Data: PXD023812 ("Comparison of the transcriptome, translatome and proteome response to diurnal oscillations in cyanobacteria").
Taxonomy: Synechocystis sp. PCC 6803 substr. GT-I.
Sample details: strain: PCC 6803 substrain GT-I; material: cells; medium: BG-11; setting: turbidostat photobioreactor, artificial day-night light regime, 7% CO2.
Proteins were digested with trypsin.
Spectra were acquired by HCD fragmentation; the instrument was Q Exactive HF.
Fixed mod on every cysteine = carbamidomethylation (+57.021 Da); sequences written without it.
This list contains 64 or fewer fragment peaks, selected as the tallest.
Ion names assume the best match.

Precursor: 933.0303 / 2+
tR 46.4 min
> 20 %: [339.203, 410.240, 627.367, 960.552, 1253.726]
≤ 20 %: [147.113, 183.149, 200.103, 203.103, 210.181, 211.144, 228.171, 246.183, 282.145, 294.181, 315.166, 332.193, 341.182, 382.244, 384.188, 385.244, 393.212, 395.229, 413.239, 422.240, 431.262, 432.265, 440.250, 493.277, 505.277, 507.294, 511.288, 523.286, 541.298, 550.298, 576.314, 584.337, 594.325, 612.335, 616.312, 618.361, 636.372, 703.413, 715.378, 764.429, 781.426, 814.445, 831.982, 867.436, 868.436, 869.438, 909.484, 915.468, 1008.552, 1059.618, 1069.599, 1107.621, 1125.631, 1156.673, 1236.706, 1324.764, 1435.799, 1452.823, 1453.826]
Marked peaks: 147.113 [y1] | 183.149 [PI-CO internal] | 200.103 [QA internal] | 203.103 [b2] | 211.144 [PI internal] | 228.171 [y2-H2O] | 246.183 [y2] | 282.145 [b3-H2O] | 294.181 [PPV internal] | 339.203 [PIQ internal] | 385.244 [a4] | 395.229 [b4-H2O] | 410.240 [PIQA internal] | 413.239 [b4] | 440.250 [TPIQ internal] | 507.294 [PIQAP internal] | 523.286 [b5-H2O] | 541.298 [b5] | 584.337 [a6] | 594.325 [b6-H2O] | 612.335 [b6] | 616.312 [PVQYQ internal] | 618.361 [PPVPVQ internal] | 627.367 [y11 2+] | 636.372 [y5] | 715.378 [PVQYQV internal] | 764.429 [y6] | 831.982 [y15 2+] | 960.552 [y8] | 1059.618 [y9] | 1156.673 [y10] | 1236.706 [y11-NH3] | 1253.726 [y11] | 1324.764 [y12] | 1435.799 [y13-NH3] | 1452.823 [y13] | 1453.826 [y13 iso1]
Best match: TTPIQAPPVPVQYQVVK
Reliability: confident
Lower-ranked matches: none in contention
Chemical formula: C87H141N21O24; Precursor error: +0.1 ppm; Backbone bonds with an ion: 11 of 16; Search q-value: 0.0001; Source protein: Slr0708 protein (slr0708, Q55972); Species: Synechocystis sp.; Neutral mass: 1864.046 Da